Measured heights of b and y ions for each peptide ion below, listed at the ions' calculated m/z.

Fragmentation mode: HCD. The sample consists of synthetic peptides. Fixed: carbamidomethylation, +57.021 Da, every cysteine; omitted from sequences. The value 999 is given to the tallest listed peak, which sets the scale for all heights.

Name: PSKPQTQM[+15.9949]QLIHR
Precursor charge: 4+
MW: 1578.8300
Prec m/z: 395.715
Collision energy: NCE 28
Product m/z|rel_int|label
156.5926|71|y2^2
157.0972|36|b3^2
175.1190|226|y1
185.0921|27|b2
213.1346|82|y3^2
269.6766|27|y4^2
312.1779|710|y2
313.1870|149|b3
320.1767|13|b6^2
333.7059|11|y5^2
384.2060|204|b7^2
407.2236|28|y6^2
423.2240|54|y10^3
425.2619|999|y3
457.7237|206|b8^2
465.9224|13|y11^3
469.2467|9|b12^3
471.2529|15|y7^2
494.9330|94|y12^3
521.7529|201|b9^2
538.3460|264|y4
578.2950|37|b10^2
585.8060|13|y9^2
634.3324|213|y10^2
634.8370|136|b11^2
639.3461|16|b6
666.4045|57|y5
767.4046|16|b7
813.4399|11|y6
914.4400|23|b8
1042.4987|14|b9
//

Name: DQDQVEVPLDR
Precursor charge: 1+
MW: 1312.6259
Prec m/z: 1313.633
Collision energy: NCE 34
Product m/z|rel_int|label
175.1190|999|y1
244.0928|96|b2
290.1459|52|y2
359.1198|48|b3
487.1783|127|b4
500.2827|366|y4
586.2467|141|b5
599.3511|466|y5
715.2893|139|b6
814.3577|45|b7
827.4622|49|y7
955.5208|733|y8
1198.6062|468|y10
//

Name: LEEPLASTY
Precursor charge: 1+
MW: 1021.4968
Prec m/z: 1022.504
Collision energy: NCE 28
Product m/z|rel_int|label
182.0812|10|y1
243.1339|204|b2
283.1288|56|y2
370.1609|17|y3
372.1765|203|b3
441.1980|42|y4
469.2293|176|b4
582.3134|209|b5
651.3348|999|y6
653.3505|568|b6
740.3825|227|b7
780.3774|102|y7
841.4302|135|b8
//

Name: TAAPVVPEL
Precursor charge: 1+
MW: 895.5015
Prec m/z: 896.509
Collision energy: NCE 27
Product m/z|rel_int|label
244.1292|87|b3
341.1819|81|b4
358.1973|878|y3
440.2504|638|b5
457.2657|228|y4
539.3188|999|b6
653.3868|252|y6
//

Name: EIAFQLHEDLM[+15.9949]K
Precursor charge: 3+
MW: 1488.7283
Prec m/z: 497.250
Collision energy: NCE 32
Product m/z|rel_int|label
147.1128|357|y1
243.1339|95|b2
294.1482|152|y2
314.1711|12|b3
394.6840|323|y6^2
407.2323|182|y3
451.2260|301|y7^2
461.2395|15|b4
515.2553|333|y8^2
522.2592|123|y4
588.7896|901|y9^2
589.2980|407|b5
624.3081|999|y10^2
651.3018|271|y5
680.8501|19|y11^2
788.3607|475|y6
901.4448|285|y7
1029.5034|52|y8
//

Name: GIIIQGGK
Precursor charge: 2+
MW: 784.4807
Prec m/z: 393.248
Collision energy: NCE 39
Product m/z|rel_int|label
147.1128|425|y1
171.1128|271|b2
204.1343|350|y2
261.1557|999|y3
389.2143|305|y4
502.2984|324|y5
615.3824|147|y6
//

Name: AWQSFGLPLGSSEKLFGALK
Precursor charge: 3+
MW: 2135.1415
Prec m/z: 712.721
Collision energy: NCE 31
Product m/z|rel_int|label
147.1128|62|y1
258.1237|382|b2
260.1969|61|y2
268.1656|42|y5^2
386.1823|79|b3
388.2554|46|y4
473.2143|32|b4
535.3239|41|y5
568.8192|63|y11^2
625.3611|41|y12^2
648.4079|31|y6
673.8876|999|y13^2
730.4296|71|y14^2
758.9403|192|y15^2
776.5029|24|y7
832.4745|152|y16^2
875.9905|195|y17^2
905.5455|16|y8
940.0198|96|y18^2
992.5775|47|y9
1079.6095|31|y10
1136.6310|157|y11
1249.7151|36|y12
1346.7678|297|y13
//

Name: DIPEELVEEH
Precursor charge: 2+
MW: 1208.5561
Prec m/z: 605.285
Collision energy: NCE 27
Product m/z|rel_int|label
156.0768|47|y1
229.1183|37|b2
285.1194|15|y2
326.1711|2|b3
414.1619|25|y3
455.2137|1|b4
491.2298|999|y8^2
513.2303|28|y4
547.7719|3|y9^2
584.2562|3|b5
626.3144|24|y5
697.3403|15|b6
755.3570|49|y6
884.3996|30|y7
981.4524|123|y8
//

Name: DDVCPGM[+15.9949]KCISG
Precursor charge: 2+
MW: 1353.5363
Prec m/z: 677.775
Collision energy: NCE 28
Product m/z|rel_int|label
163.0713|280|y2
231.0612|243|b2
276.1554|24|y3
330.1296|626|b3
433.1989|145|y8^2
490.1602|172|b4
513.2143|256|y9^2
540.2014|47|b9^2
564.2810|86|y5
711.3164|28|y6
768.3379|59|y7
865.3906|999|y8
919.3648|37|b8
1025.4213|130|y9
1079.3955|209|b9
1192.4795|88|b10
//

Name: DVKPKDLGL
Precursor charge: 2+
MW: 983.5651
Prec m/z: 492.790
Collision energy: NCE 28
Product m/z|rel_int|label
132.1019|76|y1
189.1234|130|y2
215.1026|103|b2
302.2074|21|y3
321.6947|14|y6^2
342.1898|14|b6^2
343.1976|18|b3
385.7422|426|y7^2
398.7318|43|b7^2
417.2344|10|y4
427.2425|27|b8^2
435.2764|240|y8^2
545.3293|34|y5
568.3453|14|b5
642.3821|999|y6
683.3723|36|b6
770.4771|229|y7
796.4564|55|b7
853.4778|37|b8
869.5455|2|y8
//

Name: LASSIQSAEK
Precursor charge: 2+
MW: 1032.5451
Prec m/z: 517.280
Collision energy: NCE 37
Product m/z|rel_int|label
147.1128|503|y1
185.1284|750|b2
276.1554|159|y2
347.1925|205|y3
434.2245|503|y4
562.2831|307|y5
675.3672|248|y6
762.3992|410|y7
849.4312|999|y8
920.4683|385|y9
//

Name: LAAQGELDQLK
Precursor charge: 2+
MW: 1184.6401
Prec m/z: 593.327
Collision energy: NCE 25
Product m/z|rel_int|label
147.1128|328|y1
185.1284|619|b2
256.1656|244|b3
260.1969|64|y2
384.2242|166|b4
388.2554|54|y3
465.7482|168|y8^2
501.2667|607|y9^2
503.2824|156|y4
536.7853|192|y10^2
570.2882|134|b6
616.3665|133|y5
745.4091|130|y6
802.4305|999|y7
930.4891|265|y8
1001.5262|430|y9
1072.5634|168|y10
//